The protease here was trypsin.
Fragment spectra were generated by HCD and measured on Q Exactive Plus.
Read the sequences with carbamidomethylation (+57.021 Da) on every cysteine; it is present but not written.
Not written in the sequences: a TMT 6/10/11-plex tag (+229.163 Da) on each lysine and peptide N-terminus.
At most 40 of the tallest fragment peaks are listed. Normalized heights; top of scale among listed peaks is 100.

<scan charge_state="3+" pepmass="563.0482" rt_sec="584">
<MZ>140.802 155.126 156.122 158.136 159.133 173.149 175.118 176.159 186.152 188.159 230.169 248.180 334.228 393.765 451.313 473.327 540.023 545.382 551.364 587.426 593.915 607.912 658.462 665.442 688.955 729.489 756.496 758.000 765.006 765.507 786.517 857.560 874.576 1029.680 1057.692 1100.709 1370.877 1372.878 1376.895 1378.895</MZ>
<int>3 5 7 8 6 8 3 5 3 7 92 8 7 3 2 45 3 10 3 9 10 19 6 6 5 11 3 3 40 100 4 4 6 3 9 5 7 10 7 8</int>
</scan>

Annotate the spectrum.
473.327 [y2], 451.313 [y4²⁺], 1029.680 [y5], 658.462 [b2], 786.517 [b3], 393.765 [b3²⁺], 857.560 [b4], 607.912 [b5²⁺], 230.169 [tag ion]

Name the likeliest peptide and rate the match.
1. AKQAKPK (prob. 0.95)